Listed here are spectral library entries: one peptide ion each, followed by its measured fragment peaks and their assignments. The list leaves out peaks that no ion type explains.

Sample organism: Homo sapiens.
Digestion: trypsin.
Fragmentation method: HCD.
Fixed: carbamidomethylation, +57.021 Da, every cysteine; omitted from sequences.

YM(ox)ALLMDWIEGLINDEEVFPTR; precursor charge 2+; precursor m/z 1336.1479
    [136.076, 8] "imm Y"
    [175.119, 8] "y(1)"
    [298.213, 9] "internal ALL"
    [311.107, 35] "b(2)"
    [332.164, 13] "internal M(ox)AL"
    [360.161, 8] "internal LMD"
    [373.221, 100] "y(3)"
    [382.144, 89] "b(3)"
    [467.233, 10] "a(4)"
    [495.228, 63] "b(4)"
    [520.288, 64] "y(4)"
    [580.319, 16] "a(5)"
    [608.312, 13] "b(5)"
    [619.354, 13] "y(5)"
    [739.348, 9] "b(6)"
    [748.397, 24] "y(6)"
    [877.442, 33] "y(7)"
    [1106.510, 64] "y(9)"
    [1219.597, 64] "y(10)"
    [1332.679, 12] "y(11)"
    [1389.692, 69] "y(12)"
    [1500.733, 13] "y(13)-H2O"
    [1518.757, 73] "y(13)"
    [1631.847, 48] "y(14)"
    [1817.922, 23] "y(15)"
    [1932.936, 34] "y(16)"
Confidence: 0.99

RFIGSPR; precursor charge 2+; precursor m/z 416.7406
    [112.088, 14] "imm R-NH3"
    [120.081, 14] "imm F"
    [158.093, 19] "y(1)-NH3"
    [175.119, 79] "y(1)"
    [255.146, 100] "y(2)-NH3"
    [272.173, 14] "y(2)"
    [389.266, 52] "a(3)"
    [398.215, 24] "y(4)-H2O"
    [408.231, 97] "precursor-NH3²⁺"
    [529.312, 28] "y(5)"
    [543.306, 14] "b(5)-H2O"
    [561.316, 77] "b(5)"
    [676.381, 59] "y(6)"
Confidence: 0.90